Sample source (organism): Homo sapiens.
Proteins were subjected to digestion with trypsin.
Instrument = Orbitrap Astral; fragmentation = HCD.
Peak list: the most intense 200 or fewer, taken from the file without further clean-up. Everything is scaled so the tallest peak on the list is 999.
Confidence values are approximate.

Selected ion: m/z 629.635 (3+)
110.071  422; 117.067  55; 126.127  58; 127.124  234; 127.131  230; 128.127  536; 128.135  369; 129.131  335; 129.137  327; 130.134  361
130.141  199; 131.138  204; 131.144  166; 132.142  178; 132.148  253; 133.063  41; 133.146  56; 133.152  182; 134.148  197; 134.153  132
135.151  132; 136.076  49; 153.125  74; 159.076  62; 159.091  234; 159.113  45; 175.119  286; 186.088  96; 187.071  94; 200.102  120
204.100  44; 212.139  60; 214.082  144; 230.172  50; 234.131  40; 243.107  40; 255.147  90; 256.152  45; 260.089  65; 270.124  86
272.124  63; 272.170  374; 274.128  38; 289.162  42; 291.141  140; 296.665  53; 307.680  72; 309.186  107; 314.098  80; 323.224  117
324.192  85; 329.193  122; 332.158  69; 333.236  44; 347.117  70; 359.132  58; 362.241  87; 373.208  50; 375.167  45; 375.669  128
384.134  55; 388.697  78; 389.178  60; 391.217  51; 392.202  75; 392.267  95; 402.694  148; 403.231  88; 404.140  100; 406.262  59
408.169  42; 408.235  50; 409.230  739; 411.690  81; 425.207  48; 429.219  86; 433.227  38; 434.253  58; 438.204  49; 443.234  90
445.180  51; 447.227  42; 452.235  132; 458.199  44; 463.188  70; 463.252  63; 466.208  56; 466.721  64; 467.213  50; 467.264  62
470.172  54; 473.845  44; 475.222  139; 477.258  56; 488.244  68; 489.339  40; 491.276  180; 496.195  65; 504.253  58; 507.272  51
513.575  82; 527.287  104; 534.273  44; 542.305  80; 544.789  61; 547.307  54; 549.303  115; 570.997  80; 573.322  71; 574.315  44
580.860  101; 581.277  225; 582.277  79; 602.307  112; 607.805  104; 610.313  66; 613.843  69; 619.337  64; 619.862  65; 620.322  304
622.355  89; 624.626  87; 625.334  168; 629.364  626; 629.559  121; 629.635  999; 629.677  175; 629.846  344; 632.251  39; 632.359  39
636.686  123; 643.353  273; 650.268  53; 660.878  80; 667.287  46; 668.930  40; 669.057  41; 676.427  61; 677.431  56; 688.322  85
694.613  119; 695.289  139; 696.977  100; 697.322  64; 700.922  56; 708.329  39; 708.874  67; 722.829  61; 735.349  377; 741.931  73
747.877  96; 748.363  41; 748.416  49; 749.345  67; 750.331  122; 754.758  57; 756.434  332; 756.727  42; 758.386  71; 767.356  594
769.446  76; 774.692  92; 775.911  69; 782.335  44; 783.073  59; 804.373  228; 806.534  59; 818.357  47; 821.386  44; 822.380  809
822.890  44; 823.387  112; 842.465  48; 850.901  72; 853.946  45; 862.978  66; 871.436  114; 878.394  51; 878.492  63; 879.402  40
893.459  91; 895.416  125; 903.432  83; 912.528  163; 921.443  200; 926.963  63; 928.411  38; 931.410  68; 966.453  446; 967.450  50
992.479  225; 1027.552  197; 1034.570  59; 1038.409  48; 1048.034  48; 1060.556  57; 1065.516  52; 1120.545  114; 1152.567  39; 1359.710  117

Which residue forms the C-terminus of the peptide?
The residue is arginine (R).

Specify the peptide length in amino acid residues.
Number of residues: 14.

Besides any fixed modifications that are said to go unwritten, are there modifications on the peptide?
Yes. To report: a TMTpro tag on the N-terminus.

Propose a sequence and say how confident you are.
[TMTpro]-GEEDSVAQWGDHPR (0.99)

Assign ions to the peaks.
175.12  y1
272.17  y2
409.23  y3
581.28  y5
291.14  y5++
767.36  y6
895.42  y7
966.45  y8
1065.52  y9
1152.57  y10
466.21  y12+++
362.24  b1
491.28  b2
620.32  b3
735.35  b4
822.38  b5
921.44  b6
992.48  b7
1120.55  b8
255.15  y2-NH3
391.22  y3-H2O
392.20  y3-NH3
749.35  y6-H2O
750.33  y6-NH3
375.67  y6-NH3++
878.39  y7-NH3
475.22  y8-NH3++
602.31  b3-H2O
804.37  b5-H2O
903.43  b6-H2O
629.64  p+++
200.10  int(AQ)
359.13  int(WGD)
496.20  int(WGDH)
110.07  imm. H
159.09  imm. W
126.13  reporter ion
127.12  reporter ion
127.13  reporter ion
128.13  reporter ion
128.14  reporter ion
129.13  reporter ion
129.14  reporter ion
130.13  reporter ion
130.14  reporter ion
131.14  reporter ion
131.14  reporter ion
132.14  reporter ion
132.15  reporter ion
133.15  reporter ion
133.15  reporter ion
134.15  reporter ion
134.15  reporter ion
135.15  reporter ion
582.28  y5 M+1
823.39  b5 M+1
879.40  y7-NH3 M+1
967.45  y8 M+1